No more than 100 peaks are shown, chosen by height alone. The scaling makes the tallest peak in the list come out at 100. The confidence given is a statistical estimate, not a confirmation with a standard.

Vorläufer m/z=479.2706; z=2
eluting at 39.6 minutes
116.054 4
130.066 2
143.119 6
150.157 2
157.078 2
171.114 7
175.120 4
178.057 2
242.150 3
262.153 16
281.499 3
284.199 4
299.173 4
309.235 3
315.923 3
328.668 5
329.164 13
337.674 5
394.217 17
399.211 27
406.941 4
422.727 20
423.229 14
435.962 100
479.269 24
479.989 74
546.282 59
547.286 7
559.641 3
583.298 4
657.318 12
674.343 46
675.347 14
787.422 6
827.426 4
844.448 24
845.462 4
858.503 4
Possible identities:
  LGLQFHSR 0.99
Modified residues: none | Elemental formula: C43H68N14O11 | Calculated monoisotopic mass: 956.5192 Da | Error: +7.8 ppm | Share of listed intensity explained: 61% | Cleavages seen: 7 of 7 | Protein: Mitochondrial import inner membrane translocase subunit TIM44 (TIMM44, O43615) | Species: Homo sapiens | Residues the ladder does not order: none
Identified fragments: 143.12 a2 | 171.11 b2 | 175.12 y1 | 242.15 int. LQ | 262.15 y2 | 284.20 b3 | 299.17 int. GLQ | 328.67 y5-H2O++ | 329.16 y5-NH3++ | 337.67 y5++ | 394.22 y6++ | 399.21 y3 | 422.73 y7++ | 423.23 y7++ iso1 | 479.27 precursor++ | 546.28 y4 | 547.29 y4 iso1 | 657.32 y5-NH3 | 674.34 y5 | 675.35 y5 iso1 | 787.42 y6 | 827.43 y7-NH3 | 844.45 y7

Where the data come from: The material is from Homo sapiens. The fragmentation method was HCD.